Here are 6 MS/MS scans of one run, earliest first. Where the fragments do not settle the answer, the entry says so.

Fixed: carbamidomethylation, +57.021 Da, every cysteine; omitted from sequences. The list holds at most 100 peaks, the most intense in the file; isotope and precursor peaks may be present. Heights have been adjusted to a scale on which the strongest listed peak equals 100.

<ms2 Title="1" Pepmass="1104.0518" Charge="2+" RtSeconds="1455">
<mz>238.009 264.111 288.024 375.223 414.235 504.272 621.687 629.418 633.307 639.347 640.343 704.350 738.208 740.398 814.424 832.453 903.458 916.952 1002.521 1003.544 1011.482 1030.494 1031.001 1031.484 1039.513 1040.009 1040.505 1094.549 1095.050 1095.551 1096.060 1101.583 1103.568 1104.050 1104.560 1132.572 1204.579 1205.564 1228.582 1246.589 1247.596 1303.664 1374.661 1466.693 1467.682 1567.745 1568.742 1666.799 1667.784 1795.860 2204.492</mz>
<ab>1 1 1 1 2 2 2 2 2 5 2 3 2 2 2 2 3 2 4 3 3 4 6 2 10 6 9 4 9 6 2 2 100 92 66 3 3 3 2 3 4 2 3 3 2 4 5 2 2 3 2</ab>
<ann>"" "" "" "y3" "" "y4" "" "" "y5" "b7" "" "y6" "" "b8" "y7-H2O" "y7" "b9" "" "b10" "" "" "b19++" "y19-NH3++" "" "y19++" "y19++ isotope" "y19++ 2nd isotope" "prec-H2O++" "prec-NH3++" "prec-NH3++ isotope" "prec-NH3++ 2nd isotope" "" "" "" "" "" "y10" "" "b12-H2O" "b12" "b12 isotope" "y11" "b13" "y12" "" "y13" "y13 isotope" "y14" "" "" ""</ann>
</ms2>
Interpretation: KGPEGAVTYVEDQKAEEIDK picked at isotope +1
Estimated probability: 0.99
Chemical formula: C95H152N24O36
Monoisotopic mass: 2205.0801 Da
Intensity explained: 27%
Order taken from the database: G2-A6, E11-D12, I18-D19

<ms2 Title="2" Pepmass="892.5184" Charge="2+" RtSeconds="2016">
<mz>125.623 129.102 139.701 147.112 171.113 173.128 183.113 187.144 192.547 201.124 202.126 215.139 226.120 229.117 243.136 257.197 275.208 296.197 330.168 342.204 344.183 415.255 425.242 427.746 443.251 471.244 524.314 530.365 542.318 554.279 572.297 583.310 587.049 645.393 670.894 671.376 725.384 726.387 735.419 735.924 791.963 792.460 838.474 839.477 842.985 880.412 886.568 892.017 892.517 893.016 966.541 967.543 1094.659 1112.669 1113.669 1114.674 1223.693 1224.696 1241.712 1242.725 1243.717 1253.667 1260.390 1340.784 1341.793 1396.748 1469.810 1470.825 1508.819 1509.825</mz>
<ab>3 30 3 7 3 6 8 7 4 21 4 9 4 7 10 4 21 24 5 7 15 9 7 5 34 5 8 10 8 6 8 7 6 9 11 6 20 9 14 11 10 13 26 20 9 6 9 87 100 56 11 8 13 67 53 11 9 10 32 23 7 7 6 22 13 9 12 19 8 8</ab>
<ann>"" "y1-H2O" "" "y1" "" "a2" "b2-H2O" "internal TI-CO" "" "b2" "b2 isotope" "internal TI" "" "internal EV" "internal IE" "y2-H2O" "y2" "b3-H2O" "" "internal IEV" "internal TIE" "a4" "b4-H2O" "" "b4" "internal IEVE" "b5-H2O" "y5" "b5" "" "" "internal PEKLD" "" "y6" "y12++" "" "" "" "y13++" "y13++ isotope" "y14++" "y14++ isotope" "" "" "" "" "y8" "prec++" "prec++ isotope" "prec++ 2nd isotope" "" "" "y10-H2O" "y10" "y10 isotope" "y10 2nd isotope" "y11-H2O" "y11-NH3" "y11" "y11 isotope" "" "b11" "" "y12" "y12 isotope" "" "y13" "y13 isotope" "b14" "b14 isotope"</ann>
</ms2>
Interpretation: VTIEVEPEKLDAAIKK picked at isotope +1
Estimated probability: 0.99
Chemical formula: C80H139N19O26
Monoisotopic mass: 1782.0139 Da
Intensity explained: 83%
Order taken from the database: V1-T2, P7-E8, K9-L10, A12-I14

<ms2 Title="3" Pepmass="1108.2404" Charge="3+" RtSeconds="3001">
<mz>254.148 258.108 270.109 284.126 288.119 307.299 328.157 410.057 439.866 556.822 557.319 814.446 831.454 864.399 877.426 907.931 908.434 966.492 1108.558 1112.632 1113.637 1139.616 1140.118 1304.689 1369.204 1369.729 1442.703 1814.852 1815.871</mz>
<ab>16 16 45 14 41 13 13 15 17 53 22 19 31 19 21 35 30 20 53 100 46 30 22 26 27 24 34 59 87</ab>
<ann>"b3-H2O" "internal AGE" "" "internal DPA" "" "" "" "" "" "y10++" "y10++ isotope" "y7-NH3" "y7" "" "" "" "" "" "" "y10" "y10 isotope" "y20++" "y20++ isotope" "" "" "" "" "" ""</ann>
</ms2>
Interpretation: VTAGEQESEILEGHILM[Oxidation]IQDPAIKEQIDAK picked at isotope +1
Estimated probability: 0.50
Other possibilities: anything else, probability 0.50

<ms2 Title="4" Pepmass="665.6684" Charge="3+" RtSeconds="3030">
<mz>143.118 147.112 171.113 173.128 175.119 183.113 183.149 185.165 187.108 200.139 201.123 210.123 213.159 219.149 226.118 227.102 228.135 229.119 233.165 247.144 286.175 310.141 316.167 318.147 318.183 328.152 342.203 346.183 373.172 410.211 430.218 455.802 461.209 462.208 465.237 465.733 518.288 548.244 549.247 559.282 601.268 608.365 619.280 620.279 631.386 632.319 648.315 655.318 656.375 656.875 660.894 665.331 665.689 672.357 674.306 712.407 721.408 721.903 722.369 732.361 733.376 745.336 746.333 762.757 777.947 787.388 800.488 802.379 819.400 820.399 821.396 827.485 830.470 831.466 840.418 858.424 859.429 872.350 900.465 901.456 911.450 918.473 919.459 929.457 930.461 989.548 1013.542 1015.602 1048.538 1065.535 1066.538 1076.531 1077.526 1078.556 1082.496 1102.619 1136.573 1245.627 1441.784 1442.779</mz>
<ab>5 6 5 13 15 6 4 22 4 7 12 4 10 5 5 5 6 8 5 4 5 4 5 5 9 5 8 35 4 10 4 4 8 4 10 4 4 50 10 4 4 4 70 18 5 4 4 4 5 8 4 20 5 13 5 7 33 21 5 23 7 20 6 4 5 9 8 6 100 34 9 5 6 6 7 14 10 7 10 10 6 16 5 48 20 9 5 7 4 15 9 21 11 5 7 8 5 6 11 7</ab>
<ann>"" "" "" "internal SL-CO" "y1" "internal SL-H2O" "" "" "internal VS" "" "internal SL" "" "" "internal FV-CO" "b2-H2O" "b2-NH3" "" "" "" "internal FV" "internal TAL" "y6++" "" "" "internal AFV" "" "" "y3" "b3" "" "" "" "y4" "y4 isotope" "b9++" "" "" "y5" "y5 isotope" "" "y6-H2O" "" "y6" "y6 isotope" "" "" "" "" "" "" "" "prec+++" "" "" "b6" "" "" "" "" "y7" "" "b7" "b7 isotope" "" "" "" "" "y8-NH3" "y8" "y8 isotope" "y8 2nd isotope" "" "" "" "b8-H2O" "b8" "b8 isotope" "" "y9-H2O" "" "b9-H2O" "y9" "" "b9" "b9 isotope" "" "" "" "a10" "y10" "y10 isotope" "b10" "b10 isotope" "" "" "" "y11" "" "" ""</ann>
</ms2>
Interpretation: DKEAETALAFVSLASDGNR picked at isotope +1
Estimated probability: 0.99
Chemical formula: C84H136N24O32
Monoisotopic mass: 1992.9752 Da
Intensity explained: 65%
Order taken from the database: D1-E3, A4-T6, G17-N18

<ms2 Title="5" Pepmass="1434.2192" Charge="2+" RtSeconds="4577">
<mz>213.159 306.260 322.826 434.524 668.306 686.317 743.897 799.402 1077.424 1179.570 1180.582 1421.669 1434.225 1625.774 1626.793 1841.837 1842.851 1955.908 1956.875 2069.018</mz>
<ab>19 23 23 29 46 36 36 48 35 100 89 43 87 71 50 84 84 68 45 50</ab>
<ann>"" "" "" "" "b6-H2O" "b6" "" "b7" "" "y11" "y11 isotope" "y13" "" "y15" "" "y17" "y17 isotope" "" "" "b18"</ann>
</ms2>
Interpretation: IAWEADLLISEGFIEPHFFAGFSGGR picked at isotope +1
Estimated probability: 0.90
Chemical formula: C136H192N32O37
Monoisotopic mass: 2865.4126 Da
Intensity explained: 61%
Order taken from the database: I1-D6, S10-E11, G12-F13, I14-E15, P16-F18, F19-R26

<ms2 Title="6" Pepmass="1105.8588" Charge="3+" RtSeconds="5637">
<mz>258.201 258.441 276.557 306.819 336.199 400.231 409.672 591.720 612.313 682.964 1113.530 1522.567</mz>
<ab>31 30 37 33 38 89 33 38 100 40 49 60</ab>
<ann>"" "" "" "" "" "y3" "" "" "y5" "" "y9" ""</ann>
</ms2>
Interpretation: ALEDPNSEWGDKIMELMAAVDSWIPDPQR picked at isotope +2
Estimated probability: 0.55
Other possibilities: anything else, probability 0.45

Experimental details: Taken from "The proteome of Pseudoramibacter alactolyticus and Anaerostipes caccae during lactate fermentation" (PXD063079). The study covers Anaerostipes caccae and Pseudoramibacter alactolyticus. Sample details: material: cells; time: mid-exponential phase. The digestion used trypsin. Instrument = Q Exactive; fragmentation = HCD.